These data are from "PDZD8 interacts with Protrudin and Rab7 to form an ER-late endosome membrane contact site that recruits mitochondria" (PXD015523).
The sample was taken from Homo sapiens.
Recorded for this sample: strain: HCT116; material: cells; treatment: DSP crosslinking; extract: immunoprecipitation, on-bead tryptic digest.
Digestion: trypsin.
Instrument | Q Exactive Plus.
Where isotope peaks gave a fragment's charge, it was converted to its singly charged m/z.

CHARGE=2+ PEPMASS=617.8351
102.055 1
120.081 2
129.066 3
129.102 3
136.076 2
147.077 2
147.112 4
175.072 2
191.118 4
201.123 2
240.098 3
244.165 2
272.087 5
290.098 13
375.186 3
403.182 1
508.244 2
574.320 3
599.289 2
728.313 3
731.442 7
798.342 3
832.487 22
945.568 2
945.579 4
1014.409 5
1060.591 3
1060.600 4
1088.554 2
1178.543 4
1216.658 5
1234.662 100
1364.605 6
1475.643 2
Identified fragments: {"147.112": "y1", "731.442": "y6", "832.487": "y7", "945.568": "y8", "1060.600": "y9", "574.320": "y10++", "175.072": "b2", "290.098": "b3", "403.182": "b4", "1088.554": "b10", "129.102": "y1-H2O", "272.087": "b3-H2O", "147.077": "a2", "375.186": "a4", "1234.662": "precursor", "102.055": "immonium E"}
Putative IDs:
1. SSDITSVRLEK, probability 99%
Chemical formula: C51H91N15O20
Calculated mass: 1233.6565 Da
Precursor error: -0.7 ppm
Explained intensity: 76%
Backbone bonds with an ion: 6 of 10
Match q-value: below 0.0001
Source protein: Acyl-CoA-binding domain-containing protein 5 (ACBD5, Q5T8D3)
Organism: Homo sapiens
Neutral mass: 1233.656 Da